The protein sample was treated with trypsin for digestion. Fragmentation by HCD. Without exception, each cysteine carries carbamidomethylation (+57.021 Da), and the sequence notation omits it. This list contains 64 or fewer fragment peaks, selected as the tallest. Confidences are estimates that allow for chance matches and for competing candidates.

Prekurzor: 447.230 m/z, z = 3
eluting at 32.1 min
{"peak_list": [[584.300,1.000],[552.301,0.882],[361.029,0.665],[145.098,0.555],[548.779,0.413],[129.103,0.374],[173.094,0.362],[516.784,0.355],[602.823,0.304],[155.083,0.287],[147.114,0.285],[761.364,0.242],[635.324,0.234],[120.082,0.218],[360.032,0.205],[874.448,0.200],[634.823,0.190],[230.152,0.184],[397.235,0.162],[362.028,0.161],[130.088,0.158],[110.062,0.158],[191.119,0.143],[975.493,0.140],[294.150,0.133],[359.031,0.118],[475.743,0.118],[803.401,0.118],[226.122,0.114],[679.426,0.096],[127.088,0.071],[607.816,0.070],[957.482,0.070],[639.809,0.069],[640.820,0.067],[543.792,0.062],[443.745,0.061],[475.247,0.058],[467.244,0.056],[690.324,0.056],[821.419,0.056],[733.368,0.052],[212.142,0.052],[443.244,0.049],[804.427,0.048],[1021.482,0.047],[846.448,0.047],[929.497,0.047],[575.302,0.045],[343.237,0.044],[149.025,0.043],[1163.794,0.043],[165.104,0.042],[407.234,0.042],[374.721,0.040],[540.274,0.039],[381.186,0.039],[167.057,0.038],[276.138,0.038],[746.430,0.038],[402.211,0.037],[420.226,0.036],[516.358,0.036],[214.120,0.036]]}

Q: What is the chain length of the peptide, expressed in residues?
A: Residues: 11.

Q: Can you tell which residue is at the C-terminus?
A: K, that is, lysine.

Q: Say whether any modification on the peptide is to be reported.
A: Yes. Modification(s): oxidation on M10.

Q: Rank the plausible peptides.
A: ATAFQREELM(ox)K (very strong, 99%)

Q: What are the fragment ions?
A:
120.082,imm F
129.103,y1-H2O
130.088,y1-NH3
145.098,a2
147.114,y1
155.083,b2-H2O
173.094,b2
226.122,b3-H2O
230.152,y2-CH4SO
276.138,y2-H2O
294.150,y2
343.237,y3-CH4SO
402.211,y6-H2O²⁺
407.234,y3
443.244,y7-CH4SO²⁺
475.247,y7²⁺
516.784,y8-CH4SO²⁺
540.274,y8-NH3²⁺
548.779,y8²⁺
552.301,y9-CH4SO²⁺
584.300,y9²⁺
602.823,y10-CH4SO²⁺
634.823,y10²⁺
635.324,y10²⁺ iso1
821.419,y6

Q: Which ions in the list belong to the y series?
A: y1, y2, y3, y6, y7, y8, y9 and y10.

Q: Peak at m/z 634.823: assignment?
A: The ion y10²⁺ accounts for m/z 634.823: the last 10 residues (TAFQREELMK), charge 2+.

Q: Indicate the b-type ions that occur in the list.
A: b2.

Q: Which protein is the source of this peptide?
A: E3 ubiquitin-protein ligase rififylin (RFFL, Q8WZ73), residues 93 to 103.